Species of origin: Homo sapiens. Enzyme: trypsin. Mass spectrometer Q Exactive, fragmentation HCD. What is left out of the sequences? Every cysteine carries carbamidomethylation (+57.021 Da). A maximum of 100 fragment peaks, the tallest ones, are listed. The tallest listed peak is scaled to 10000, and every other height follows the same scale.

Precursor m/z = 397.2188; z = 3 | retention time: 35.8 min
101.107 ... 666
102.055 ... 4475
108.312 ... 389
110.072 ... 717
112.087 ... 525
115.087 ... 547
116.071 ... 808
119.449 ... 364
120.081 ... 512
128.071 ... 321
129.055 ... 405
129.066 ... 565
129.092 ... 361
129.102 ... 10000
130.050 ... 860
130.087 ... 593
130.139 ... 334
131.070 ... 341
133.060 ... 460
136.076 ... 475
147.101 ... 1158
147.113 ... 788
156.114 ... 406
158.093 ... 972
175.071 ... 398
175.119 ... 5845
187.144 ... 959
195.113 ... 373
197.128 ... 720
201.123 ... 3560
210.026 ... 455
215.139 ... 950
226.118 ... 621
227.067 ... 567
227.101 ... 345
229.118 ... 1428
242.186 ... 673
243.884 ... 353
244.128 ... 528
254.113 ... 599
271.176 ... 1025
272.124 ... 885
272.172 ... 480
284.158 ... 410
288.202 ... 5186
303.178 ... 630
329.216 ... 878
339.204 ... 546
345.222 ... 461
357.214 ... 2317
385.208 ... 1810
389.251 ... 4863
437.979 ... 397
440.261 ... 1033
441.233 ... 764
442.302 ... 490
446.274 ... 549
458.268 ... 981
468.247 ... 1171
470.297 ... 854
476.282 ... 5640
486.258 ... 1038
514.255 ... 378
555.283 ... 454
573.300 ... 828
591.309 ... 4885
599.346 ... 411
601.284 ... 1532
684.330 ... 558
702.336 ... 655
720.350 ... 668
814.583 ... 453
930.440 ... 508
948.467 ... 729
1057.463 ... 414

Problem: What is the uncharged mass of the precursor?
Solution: 1188.635 Da, the result of (m/z minus 1.00728) times 3.

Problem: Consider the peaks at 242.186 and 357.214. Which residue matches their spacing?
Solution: The step is 115.028; aspartate (D) has residue mass 115.027 and matches it.

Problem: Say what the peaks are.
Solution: y1+ at 175.119, y2+ at 288.202, y3+ at 389.251, y4+ at 476.282, y5+ at 591.309, y6+ at 720.350, y8+ at 948.467, b2+ at 242.186, b3+ at 357.214, b4+ at 470.297, b5+ at 599.346, y1-NH3+ at 158.093, y2-NH3+ at 271.176, y4-H2O+ at 458.268, y5-H2O+ at 573.300, y6-H2O+ at 702.336, b3-H2O+ at 339.204, a3+ at 329.216, a4+ at 442.302, internal-TL-CO at 187.144, internal-TL-H2O at 197.128, internal-DL-CO at 201.123, internal-TL at 215.139, internal-DL at 229.118, internal-KD at 244.128, internal-KDLE at 486.258, Imm-K at 101.107, Imm-E at 102.055, Imm-R-NH3 at 112.087

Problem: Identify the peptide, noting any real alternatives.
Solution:
#1 LKDLEDSTLR - 0.99

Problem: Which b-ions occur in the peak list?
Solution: b2, b3, b4 and b5.

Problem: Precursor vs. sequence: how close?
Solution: The calculated m/z is 397.2189, so the error is -0.4 ppm.

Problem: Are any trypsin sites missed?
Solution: The missed-cleavage count is 1, with no cut after K2.